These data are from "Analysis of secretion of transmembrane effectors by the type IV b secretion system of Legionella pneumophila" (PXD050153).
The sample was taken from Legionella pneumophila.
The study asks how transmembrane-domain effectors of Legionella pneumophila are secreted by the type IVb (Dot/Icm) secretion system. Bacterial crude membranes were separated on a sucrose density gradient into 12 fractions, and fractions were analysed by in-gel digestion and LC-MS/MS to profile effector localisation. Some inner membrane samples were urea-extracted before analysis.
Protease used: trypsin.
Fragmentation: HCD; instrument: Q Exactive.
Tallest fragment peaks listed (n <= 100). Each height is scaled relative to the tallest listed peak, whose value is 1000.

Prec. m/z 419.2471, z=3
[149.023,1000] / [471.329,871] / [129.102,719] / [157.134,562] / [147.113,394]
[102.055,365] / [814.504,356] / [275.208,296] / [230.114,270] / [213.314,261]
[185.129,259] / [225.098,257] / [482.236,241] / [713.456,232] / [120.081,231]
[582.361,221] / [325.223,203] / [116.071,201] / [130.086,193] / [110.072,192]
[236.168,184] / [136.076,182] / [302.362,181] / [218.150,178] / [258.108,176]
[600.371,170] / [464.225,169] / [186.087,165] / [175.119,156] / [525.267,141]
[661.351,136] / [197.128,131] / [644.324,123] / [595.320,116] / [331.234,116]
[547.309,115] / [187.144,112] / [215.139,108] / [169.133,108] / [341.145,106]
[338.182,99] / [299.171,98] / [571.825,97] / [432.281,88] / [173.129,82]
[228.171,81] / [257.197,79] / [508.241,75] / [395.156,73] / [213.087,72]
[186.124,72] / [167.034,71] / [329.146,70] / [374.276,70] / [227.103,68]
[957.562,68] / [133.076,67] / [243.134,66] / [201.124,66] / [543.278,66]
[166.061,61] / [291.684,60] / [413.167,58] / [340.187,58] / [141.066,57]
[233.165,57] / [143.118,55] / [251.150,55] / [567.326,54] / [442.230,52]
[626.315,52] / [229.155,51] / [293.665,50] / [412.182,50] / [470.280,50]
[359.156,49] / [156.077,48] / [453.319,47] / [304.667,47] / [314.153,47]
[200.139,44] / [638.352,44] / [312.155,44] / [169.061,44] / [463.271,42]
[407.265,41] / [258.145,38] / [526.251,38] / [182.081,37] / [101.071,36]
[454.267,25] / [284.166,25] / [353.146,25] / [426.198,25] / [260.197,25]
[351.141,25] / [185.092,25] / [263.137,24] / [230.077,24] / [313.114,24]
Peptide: LANE[Methyl]TLEPVKK
How sure: 90%
Formula: C56H98N14O18
Monoisotopic mass: 1254.7184 Da
Backbone bonds with an ion: 10 of 10
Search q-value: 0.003
Precursor neutral mass: 1254.719 Da
Order not fixed by the main ion series: none
Ions assigned:
imm(E): 102.055
y1-H2O: 129.102
y1-NH3: 130.086
y1: 147.113
a2: 157.134
b2: 185.129
y4++: 236.168
y2-H2O: 257.197
y2: 275.208
y5-H2O++: 291.684
b3: 299.171
int PVK: 325.223
int ANE[Methyl]: 329.146
int LEP: 340.187
int NE[Methyl]T-H2O: 341.145
int NE[Methyl]T: 359.156
y3: 374.276
b4: 442.230
y4-H2O: 453.319
int EPVK: 454.267
y8-H2O++: 470.280
y4: 471.329
b5-H2O: 525.267
b5-NH3: 526.251
b5: 543.278
y10++: 571.825
y5-H2O: 582.361
y5: 600.371
b6-H2O: 638.352
y6: 713.456
y7: 814.504
y8: 957.562